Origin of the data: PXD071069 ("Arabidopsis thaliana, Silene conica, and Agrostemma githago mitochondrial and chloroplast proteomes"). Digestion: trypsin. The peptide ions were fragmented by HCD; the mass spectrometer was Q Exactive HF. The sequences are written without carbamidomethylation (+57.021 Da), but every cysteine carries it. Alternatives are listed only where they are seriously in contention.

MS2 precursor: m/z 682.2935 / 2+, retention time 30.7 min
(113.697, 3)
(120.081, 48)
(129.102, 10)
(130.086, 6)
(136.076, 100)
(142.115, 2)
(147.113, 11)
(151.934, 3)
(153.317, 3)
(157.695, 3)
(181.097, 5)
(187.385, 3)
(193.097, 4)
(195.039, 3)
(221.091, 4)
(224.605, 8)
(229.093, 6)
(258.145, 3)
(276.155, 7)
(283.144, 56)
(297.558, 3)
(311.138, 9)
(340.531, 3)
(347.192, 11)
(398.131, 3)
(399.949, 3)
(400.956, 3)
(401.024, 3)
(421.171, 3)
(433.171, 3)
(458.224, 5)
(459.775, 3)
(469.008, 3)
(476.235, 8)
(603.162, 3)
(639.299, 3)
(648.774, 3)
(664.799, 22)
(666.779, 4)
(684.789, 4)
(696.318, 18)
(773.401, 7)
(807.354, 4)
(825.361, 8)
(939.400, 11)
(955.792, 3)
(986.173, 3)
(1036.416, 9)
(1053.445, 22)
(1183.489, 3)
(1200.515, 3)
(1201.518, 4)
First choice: YFNNEGYEAEK
Confidence: near certain, 99%
Other possibilities: -
Calculated monoisotopic mass: 1362.5728 Da; Matched intensity: 78%; Backbone bonds with an ion: 10 of 10; Neutral mass: 1362.572 Da
Peak labels: 120.081 F immonium; 129.102 y_1-H2O; 130.086 y_1-NH3; 136.076 Y immonium; 147.113 y_1; 193.097 internal-GY-CO; 221.091 internal-GY; 229.093 internal-NN; 258.145 y_2-H2O; 276.155 y_2; 283.144 a_2; 311.138 b_2; 347.192 y_3; 421.171 internal-GYEA; 458.224 y_4-H2O; 476.235 y_4; 639.299 y_5; 696.318 y_6; 807.354 y_7-H2O; 825.361 y_7; 939.400 y_8; 1036.416 y_9-NH3; 1053.445 y_9; 1183.489 y_10-NH3; 1200.515 y_10; 1201.518 y_10 isotope